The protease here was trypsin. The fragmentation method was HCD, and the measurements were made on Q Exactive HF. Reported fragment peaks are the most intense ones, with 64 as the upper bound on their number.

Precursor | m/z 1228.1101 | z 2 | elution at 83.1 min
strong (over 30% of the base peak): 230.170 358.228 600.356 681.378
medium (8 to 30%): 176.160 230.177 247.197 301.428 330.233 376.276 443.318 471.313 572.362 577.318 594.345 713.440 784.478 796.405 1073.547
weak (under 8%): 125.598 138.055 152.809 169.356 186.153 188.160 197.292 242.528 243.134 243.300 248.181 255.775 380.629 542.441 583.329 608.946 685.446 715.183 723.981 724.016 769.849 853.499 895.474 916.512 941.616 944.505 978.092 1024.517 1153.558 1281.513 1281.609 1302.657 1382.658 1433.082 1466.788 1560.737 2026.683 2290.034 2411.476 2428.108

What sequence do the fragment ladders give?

The precursor at m/z 1228.1101, charge 2+, has a neutral mass of 2454.206 Da.

From a start of water plus a proton (19.018), the y ions read from the C-terminal end:
y1 376.276: +357.258 = K(+229.16)
y ion 594.345: +218.069 = possibly A + M(+15.99), or M + S (order not shown)
y ion 681.378: +87.033 = S
y ion 796.405: +115.027 = D
y ion 895.474: +99.069 = V
y ion 1024.517: +129.043 = E
y ion 1153.558: +129.041 = E
y ion 1281.609: +128.051 = Q
y ion 1382.658: +101.049 = T
From the last y ion to the whole peptide (MH+): 1072.55 = an unread stretch

b ladder, starting at 1.007 for a proton, read from the N-terminus:
b1 358.228: +357.221 = Q with the terminal +229.16
b2 471.313: +113.085 = L/I
b3 600.356: +129.043 = E
b4 713.440: +113.084 = L/I
b5 784.478: +71.038 = A
b6 944.505: +160.027 = C(+57.02)
b7 1073.547: +129.042 = E
b9 1302.657: +229.110 = possibly Q + T (order not shown)
b11 1560.737: +258.080 = possibly E + E

Sequence with mass gaps: [TMT6plex]-QLELAC[Carbamidomethyl]ETQEEVDS[218.069 Da]K[TMT6plex]. I and L are not distinguished.

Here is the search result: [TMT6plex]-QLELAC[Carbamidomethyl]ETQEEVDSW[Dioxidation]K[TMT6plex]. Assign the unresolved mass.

The gap of 218.069 is W[Dioxidation], calculated 218.069.
Whole peptide: calculated 2454.199 Da, measured 2454.206.

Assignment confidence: fairly high, 90%
Peak labels: 230.170 intact tag, 243.134 int. LE, 330.233 a1, 358.228 b1, 376.276 y1, 443.318 a2, 471.313 b2, 572.362 a3, 577.318 y2-NH3, 583.329 b3-NH3, 594.345 y2, 600.356 b3, 681.378 y3, 685.446 a4, 713.440 b4, 784.478 b5, 796.405 y4, 895.474 y5, 916.512 a6, 944.505 b6, 1024.517 y6, 1073.547 b7, 1153.558 y7, 1281.609 y8, 1302.657 b9, 1382.658 y9, 1560.737 b11